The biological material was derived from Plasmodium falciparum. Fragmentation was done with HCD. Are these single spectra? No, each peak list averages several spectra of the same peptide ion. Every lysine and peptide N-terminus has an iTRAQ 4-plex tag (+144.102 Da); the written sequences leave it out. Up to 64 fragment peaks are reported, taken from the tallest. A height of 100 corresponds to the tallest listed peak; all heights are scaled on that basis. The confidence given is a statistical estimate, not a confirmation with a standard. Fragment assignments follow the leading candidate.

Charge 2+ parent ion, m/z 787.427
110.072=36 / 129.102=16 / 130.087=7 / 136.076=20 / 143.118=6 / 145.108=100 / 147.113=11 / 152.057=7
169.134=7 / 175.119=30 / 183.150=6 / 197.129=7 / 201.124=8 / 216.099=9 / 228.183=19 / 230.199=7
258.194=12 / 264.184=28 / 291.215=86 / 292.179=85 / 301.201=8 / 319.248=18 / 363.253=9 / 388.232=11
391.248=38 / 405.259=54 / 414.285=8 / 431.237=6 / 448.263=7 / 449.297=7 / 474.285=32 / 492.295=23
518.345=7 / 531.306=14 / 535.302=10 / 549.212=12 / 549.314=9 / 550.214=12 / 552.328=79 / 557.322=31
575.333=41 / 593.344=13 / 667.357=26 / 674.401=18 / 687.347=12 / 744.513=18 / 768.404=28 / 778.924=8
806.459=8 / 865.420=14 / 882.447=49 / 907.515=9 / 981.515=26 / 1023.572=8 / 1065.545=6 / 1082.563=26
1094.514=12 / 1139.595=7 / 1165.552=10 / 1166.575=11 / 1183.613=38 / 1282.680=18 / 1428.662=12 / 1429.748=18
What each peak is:
y1 +K	291.22
y2 +N	405.26
y3 +F	552.33
y4 +D	667.36
y5 +T	768.40
y6 +N	882.45
y7 +V	981.52
y8 +T	1082.56
y9 +T	1183.61
y10 +V	1282.68
b1 +F	292.18
b2 +V	391.25
b3 +T	492.30
b4 +T	593.34
b6 +VN	806.46
y2-NH3	388.23
y3-NH3	535.30
y6-NH3	865.42
y8-NH3	1065.55
y9-NH3	1166.58
b3-H2O	474.29
b4-H2O	575.33
b5-H2O	674.40
a1	264.18
a2	363.25
precursor-NH3^2+	778.92
int(VT)	201.12
int(NT)	216.10
cleaved tag	145.11
Top candidate: FVTTVNTDFNK - very high, 99%
Mods: only the fixed ones
Monoisotopic mass: 1572.8391 Da
Backbone bonds with an ion: 10 of 10
Residues the ladder does not order: none